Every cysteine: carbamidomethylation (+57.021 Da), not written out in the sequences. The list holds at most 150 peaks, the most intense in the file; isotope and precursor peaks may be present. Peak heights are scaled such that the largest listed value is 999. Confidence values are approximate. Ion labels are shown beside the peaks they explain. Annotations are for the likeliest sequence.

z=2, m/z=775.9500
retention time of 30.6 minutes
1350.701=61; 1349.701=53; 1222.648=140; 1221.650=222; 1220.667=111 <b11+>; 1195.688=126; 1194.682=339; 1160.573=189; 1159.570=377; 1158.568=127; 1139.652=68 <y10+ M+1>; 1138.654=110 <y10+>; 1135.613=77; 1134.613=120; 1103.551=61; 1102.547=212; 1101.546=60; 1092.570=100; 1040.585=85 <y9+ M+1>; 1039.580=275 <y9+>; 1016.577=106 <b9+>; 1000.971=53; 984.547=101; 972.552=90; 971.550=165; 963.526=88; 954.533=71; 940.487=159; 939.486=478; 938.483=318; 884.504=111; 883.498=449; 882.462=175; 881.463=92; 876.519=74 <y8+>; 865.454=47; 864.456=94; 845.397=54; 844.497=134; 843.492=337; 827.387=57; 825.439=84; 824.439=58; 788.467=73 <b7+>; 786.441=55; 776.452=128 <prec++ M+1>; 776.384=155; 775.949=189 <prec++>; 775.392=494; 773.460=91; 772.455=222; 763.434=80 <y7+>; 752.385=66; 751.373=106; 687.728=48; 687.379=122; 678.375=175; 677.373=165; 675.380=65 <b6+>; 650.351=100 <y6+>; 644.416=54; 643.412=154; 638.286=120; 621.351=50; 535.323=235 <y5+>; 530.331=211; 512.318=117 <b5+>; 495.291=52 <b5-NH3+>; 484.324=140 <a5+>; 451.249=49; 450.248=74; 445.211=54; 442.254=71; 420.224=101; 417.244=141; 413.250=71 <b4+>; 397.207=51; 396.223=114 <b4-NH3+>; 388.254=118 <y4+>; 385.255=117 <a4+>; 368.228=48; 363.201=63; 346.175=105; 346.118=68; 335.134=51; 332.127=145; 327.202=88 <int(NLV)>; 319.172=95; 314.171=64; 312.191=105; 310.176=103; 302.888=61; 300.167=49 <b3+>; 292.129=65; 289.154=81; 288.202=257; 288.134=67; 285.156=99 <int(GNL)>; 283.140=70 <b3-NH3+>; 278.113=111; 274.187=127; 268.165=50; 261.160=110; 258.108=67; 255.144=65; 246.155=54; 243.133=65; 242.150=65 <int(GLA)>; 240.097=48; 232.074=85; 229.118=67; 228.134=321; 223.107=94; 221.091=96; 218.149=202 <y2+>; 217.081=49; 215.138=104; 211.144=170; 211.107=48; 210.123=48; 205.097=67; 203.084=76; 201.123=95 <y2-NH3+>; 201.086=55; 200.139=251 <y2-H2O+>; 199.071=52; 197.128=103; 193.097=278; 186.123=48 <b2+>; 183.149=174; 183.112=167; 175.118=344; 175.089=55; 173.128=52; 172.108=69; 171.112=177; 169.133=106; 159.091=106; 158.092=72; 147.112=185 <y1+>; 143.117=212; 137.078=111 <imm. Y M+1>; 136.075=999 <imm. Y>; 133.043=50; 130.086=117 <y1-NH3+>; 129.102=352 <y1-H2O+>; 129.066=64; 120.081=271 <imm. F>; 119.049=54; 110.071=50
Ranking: {"KGNLVYIIDFGLAK": "99%"}
Modified residues: none
Theoretical neutral mass: 1549.8868 Da
Precursor mass error: -0.9 ppm
Share of listed intensity explained: 28%
Residues the ladder does not order: K1-G2

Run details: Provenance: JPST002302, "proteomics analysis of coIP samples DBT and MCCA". Material from Mus musculus was analysed. Peptides were produced with trypsin as the protease. Setup: Q Exactive, HCD.